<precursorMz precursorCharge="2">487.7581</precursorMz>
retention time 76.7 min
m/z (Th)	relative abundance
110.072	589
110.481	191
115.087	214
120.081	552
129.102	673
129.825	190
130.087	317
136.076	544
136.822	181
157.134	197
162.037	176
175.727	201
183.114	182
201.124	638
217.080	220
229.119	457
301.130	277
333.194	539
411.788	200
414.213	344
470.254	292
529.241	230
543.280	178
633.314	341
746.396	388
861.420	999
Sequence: LDLYHWK
Confidence in the match: very high
Lower-ranked matches: -
Mods: none
Molecular formula: C48H67N11O11
Monoisotopic mass: 973.5022 Da
Organism: Mus musculus
Precursor neutral mass: 973.502 Da
Order not shown by the fragments: W6-K7
Identified fragments:
| m/z | ion |
|---|---|
| 333.19 | y2 |
| 470.25 | y3 |
| 633.31 | y4 |
| 746.40 | y5 |
| 861.42 | y6 |
| 229.12 | b2 |
| 129.10 | y1-H2O |
| 130.09 | y1-NH3 |
| 201.12 | a2 |
| 301.13 | int(YH) |
| 414.21 | int(LYH) |
| 529.24 | int(DLYH) |
| 110.07 | imm H |
| 136.08 | imm Y |

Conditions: The sample was taken from Mus musculus. The peptides come from proteins digested with trypsin. Mass spectrometer: Orbitrap Exploris 480. Fragmentation method: HCD.